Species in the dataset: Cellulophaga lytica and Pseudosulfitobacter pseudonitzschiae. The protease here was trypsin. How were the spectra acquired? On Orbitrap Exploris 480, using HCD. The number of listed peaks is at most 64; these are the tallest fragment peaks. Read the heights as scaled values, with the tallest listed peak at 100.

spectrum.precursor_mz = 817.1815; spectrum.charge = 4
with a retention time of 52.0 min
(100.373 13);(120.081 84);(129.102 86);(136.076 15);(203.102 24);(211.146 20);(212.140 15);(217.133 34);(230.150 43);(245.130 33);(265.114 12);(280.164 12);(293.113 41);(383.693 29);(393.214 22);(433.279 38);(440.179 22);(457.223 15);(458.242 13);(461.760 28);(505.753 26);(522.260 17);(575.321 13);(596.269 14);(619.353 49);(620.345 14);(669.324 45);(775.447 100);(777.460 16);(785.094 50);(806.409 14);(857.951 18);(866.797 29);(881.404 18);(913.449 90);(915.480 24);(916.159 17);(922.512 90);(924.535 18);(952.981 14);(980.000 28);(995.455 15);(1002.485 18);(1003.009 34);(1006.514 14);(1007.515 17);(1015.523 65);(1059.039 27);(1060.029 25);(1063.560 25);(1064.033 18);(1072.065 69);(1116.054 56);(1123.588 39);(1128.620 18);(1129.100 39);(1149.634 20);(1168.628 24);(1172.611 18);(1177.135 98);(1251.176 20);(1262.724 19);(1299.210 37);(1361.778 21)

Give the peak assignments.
[(433.28, "y4"), (619.35, "y5 +W"), (775.45, "y7 +GV"), (922.51, "y8 +F"), (461.76, "y8^2"), (1149.63, "y10 +NI"), (575.32, "y10^2"), (1262.72, "y11 +L"), (1361.78, "y12 +V"), (857.95, "y15^2 +DHT"), (980.00, "y17^2 +DE"), (1015.52, "y18^2 +A"), (1072.07, "y19^2 +L"), (1128.62, "y20^2 +L"), (1177.14, "y21^2 +P"), (785.09, "y21^3"), (1299.21, "y23^2 +PF"), (915.48, "y24^3 +F"), (230.15, "b2 +TK"), (393.21, "b3 +Y"), (522.26, "b4 +E"), (669.32, "b5 +F"), (383.69, "b6^2 +P"), (913.45, "b7 +F"), (457.22, "b7^2"), (505.75, "b8^2 +P"), (1123.59, "b9 +L"), (1002.49, "b17^2"), (1059.04, "b18^2 +L"), (1116.05, "b19^2 +N"), (1172.61, "b20^2 +I"), (129.10, "y1-18"), (1006.51, "y18-18^2"), (1063.56, "y19-17^2"), (1168.63, "y21-17^2"), (212.14, "b2-18"), (211.15, "internal-PL"), (217.13, "internal-FP-28"), (245.13, "internal-FP"), (293.11, "internal-YE"), (440.18, "internal-YEF"), (120.08, "F immonium"), (136.08, "Y immonium")]

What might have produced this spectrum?
TKYEFPFPLLADEDHTVLNIFGVWGTKK
Conf.: high

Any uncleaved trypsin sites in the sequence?
2, C-terminal to K2 and K27.

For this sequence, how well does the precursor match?
The expected m/z is 817.1788, making the error +3.4 ppm.